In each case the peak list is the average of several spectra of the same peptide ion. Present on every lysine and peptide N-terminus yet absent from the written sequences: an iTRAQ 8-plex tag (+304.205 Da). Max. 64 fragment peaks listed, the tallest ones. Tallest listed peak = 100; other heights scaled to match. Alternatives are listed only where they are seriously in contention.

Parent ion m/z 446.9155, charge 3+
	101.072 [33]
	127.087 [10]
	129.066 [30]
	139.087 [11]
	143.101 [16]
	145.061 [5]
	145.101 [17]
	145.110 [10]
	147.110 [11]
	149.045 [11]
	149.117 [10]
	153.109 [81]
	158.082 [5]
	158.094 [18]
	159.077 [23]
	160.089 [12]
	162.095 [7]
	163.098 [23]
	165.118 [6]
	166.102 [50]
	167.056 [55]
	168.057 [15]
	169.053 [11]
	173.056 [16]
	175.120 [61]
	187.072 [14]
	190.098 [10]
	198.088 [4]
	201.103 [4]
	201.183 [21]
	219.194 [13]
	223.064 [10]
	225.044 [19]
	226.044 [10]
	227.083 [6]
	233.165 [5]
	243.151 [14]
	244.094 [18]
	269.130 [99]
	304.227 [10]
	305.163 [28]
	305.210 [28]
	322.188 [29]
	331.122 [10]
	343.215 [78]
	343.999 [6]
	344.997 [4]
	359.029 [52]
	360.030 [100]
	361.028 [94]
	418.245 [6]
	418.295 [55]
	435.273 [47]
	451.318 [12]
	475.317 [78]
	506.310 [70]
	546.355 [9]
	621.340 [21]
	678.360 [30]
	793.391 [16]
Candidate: LGADGN[+0.9840]ALFR
Probability correct: 99%
Modifications: deamidation on N6 | Theoretical neutral mass: 1337.7246 Da | Share of listed intensity explained: 33% | From protein: Succinate--CoA ligase [ADP-forming] subunit beta (sucC, P0A836) | Order not shown by the fragments: none
Fragment ions: 158.09 [y1-NH3] | 175.12 [y1] | 244.09 [internal-GAD] | 305.16 [y2-NH3] | 305.21 [intact tag] | 322.19 [y2] | 418.25 [y3-NH3] | 418.30 [b1] | 435.27 [y3] | 475.32 [b2] | 506.31 [y4] | 546.36 [b3] | 621.34 [y5] | 678.36 [y6] | 793.39 [y7]

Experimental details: The biological source of the sample is Escherichia coli. Peptide fragmentation: HCD.